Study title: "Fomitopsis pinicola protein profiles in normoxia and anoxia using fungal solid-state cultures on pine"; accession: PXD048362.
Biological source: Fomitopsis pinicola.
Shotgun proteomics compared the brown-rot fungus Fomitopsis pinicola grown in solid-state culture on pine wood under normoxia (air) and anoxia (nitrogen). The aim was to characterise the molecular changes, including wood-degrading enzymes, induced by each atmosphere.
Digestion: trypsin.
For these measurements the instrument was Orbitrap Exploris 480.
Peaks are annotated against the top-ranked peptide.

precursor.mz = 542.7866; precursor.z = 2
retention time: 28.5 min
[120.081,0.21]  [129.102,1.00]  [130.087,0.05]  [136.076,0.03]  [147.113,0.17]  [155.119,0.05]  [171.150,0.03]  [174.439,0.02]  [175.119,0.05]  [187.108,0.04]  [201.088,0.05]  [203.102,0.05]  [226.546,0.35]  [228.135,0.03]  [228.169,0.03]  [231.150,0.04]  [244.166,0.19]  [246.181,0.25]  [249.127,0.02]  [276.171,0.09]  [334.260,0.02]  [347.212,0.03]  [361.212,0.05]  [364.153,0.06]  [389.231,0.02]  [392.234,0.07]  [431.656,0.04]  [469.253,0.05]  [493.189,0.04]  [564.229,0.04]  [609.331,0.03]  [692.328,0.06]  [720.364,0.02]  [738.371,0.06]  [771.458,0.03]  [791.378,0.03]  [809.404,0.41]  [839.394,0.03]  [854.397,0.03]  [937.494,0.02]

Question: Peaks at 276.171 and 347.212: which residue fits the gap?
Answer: The residue matching the gap of 71.041 is alanine (A), residue mass 71.037.

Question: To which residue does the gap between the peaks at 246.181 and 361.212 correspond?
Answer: Delta = 115.031; match: aspartate (D) (residue mass 115.027).

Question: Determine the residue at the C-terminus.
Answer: Lysine (K).

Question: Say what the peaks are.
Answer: y1 (147.113) | y2 (246.181) | y3 (361.212) | y5 (609.331) | y6 (738.371) | y7 (809.404) | y8 (937.494) | y8^2 (469.253) | b2 (276.171) | b3 (347.212) | b7 (839.394) | y1-H2O (129.102) | y1-NH3 (130.087) | y2-H2O (228.169) | y6-H2O (720.364) | TFD internal (364.153) | immonium F (120.081)

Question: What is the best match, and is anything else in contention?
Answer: FKAETFDVK (99%)